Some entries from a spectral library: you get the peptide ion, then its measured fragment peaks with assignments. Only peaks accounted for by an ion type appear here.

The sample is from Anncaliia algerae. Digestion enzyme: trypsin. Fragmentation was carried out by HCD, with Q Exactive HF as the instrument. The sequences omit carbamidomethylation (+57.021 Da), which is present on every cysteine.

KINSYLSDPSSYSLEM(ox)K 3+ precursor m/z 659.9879
129.102|0.754 [y1-H2O]  130.086|0.120 [y1-NH3]  136.075|1.000 [Y immonium]
147.113|0.290 [y1]  157.097|0.338 [int PS-CO]  167.081|0.216 [int PS-H2O]
173.128|0.112 [int LS-CO]  183.112|0.101 [int LS-H2O]  185.092|0.413 [int PS]
201.123|0.138 [int LS]  203.066|0.122 [int SD]  223.107|0.328 [int SY-CO]
230.150|0.206 [y2-CH4SO]  251.102|0.146 [int SY]  277.084|0.100 [int EM(ox)]
294.147|0.482 [y2]  365.145|0.208 [int NSY]  405.180|0.296 [y3-H2O]
423.190|0.173 [y3]  425.253|0.108 [b4-H2O]  428.195|0.102 [y7-H2O^2+]
478.230|0.138 [int INSY]  497.246|0.190 [y9-CH4SO^2+]  520.241|0.110 [y9-H2O^2+]
529.242|0.404 [y9^2+]  536.273|0.198 [y4]  578.324|0.105 [a5]
588.313|0.149 [b5-H2O]  589.301|0.129 [b5-NH3]  606.323|0.480 [b5]
623.305|0.613 [y5]  719.407|0.278 [b6]  786.367|0.280 [y6]
809.402|0.256 [y7-CH4SO]  873.401|0.415 [y7]  896.430|0.251 [y8-CH4SO]
921.464|0.941 [b8]  960.427|0.228 [y8]  1057.484|0.131 [y9]
Conf.: near certain

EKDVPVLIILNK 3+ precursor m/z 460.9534
129.103|0.492 [y1-H2O]  147.112|0.750 [y1]  261.156|1.000 [y2]
374.238|0.552 [y3]  487.325|0.653 [y4]  600.398|0.482 [y5]
668.366|0.394 [b6]
Conf.: near certain

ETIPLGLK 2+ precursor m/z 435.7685
102.056|0.039 [a1]  129.102|0.145 [y1-H2O]  130.086|0.058 [y1-NH3]
147.113|0.139 [y1]  183.150|0.158 [int IP-CO]  187.144|0.032 [int TI-CO]
197.129|0.023 [int TI-H2O]  203.103|0.048 [a2]  211.144|0.084 [int IP]
213.087|0.143 [b2-H2O]  215.139|0.028 [int TI]  231.097|0.059 [b2]
260.196|0.050 [y2]  264.181|0.398 [y5^2+]  268.165|0.209 [int PLG]
317.219|0.301 [y3]  381.250|0.141 [int IPLG]  430.301|0.172 [y4]
527.355|1.000 [y5]  640.441|0.092 [y6]  741.485|0.021 [y7]
Conf.: near certain

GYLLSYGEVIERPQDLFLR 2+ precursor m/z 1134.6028
112.087|0.044 [R-NH3 immonium]  120.081|0.052 [F immonium]  136.076|0.095 [Y immonium]
175.119|0.420 [y1]  221.092|0.138 [b2]  261.159|0.039 [int LF]
288.205|0.082 [y2]  334.175|0.300 [b3]  421.206|0.047 [int LSYG]
435.273|0.049 [y3]  534.291|0.048 [b5]  548.354|1.000 [y4]
693.404|0.138 [y11^2+]  888.494|0.250 [y7]  1027.576|0.080 [y8-NH3]
1044.601|0.067 [y8]  1125.607|0.132 [precursor-H2O^2+]  1156.615|0.064 [y9-NH3]
1269.696|0.072 [y10-NH3]  1554.821|0.055 [y13-NH3]  1720.851|0.265 [b15]
1721.856|0.306 [b15 isotope]
Conf.: near certain

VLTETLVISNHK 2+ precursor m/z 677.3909
110.071|0.080 [H immonium]  129.102|0.092 [y1-H2O]  130.086|0.056 [y1-NH3]
147.112|0.075 [y1]  185.165|1.000 [a2]  187.144|0.066 [int LT-CO]
197.128|0.087 [int LT-H2O]  203.103|0.113 [int TE-CO]  213.086|0.086 [int TE-H2O]
213.159|0.560 [b2]  215.139|0.150 [int LT]  231.098|0.270 [int TE]
252.108|0.045 [int NH]  266.160|0.092 [y2-H2O]  284.172|0.196 [y2]
296.196|0.118 [b3-H2O]  314.135|0.154 [int TET-H2O]  314.206|0.191 [b3]
326.171|0.065 [int LTE-H2O]  332.145|0.145 [int TET]  344.181|0.048 [int LTE]
398.214|0.122 [y3]  425.238|0.119 [b4-H2O]  443.253|0.068 [b4]
445.227|0.053 [int LTET]  456.267|0.055 [y8^2+]  467.235|0.072 [y4-H2O]
468.218|0.078 [y4-NH3]  485.245|0.352 [y4]  526.284|0.133 [b5-H2O]
544.299|0.100 [b5]  562.307|0.049 [y10-H2O^2+]  598.330|0.402 [y5]
639.374|0.047 [b6-H2O]  680.376|0.051 [y6-NH3]  697.400|0.479 [y6]
810.483|0.239 [y7]  911.529|0.333 [y8]  1022.557|0.051 [y9-H2O]
1040.575|0.155 [y9]  1124.593|0.089 [y10-NH3]  1141.622|0.308 [y10]
Conf.: near certain